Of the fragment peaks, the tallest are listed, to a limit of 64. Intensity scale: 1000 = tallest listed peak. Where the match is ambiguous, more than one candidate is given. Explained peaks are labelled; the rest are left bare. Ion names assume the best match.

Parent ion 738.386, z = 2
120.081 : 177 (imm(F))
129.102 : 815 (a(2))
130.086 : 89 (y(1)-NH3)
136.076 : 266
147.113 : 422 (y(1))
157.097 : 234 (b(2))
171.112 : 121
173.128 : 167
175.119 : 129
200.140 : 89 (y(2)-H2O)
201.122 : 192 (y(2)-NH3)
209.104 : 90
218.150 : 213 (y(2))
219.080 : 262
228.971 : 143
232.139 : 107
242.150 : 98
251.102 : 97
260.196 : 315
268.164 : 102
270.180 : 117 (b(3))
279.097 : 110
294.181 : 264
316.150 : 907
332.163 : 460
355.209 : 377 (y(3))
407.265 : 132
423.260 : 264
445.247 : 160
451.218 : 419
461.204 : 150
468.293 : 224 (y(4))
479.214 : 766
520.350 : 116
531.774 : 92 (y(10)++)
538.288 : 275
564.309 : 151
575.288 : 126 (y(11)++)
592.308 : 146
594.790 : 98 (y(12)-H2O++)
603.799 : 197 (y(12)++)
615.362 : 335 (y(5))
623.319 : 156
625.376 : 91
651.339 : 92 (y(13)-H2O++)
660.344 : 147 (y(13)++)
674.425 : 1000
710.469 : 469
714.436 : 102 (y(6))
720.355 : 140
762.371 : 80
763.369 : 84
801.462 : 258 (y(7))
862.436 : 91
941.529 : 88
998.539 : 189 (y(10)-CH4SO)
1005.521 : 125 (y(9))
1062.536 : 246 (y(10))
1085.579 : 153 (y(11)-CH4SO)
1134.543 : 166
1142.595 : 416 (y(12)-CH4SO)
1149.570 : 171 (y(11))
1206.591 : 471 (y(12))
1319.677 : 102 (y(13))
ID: GVIGSGGM[+15.9949]SVFLHAK, 0.99
Matched intensity: 42%
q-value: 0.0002
Neutral mass: 1474.757 Da
Order taken from the database: G1-V2, G7-M8

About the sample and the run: Experimental condition: organism: Metallosphaera javensis and Candidatus Micrarchaeota ARM-1; material: whole cells; treatment: co-culture with symbiont ARM-1. enzyme=trypsin. Data were collected with HCD fragmentation on Orbitrap Exploris 480.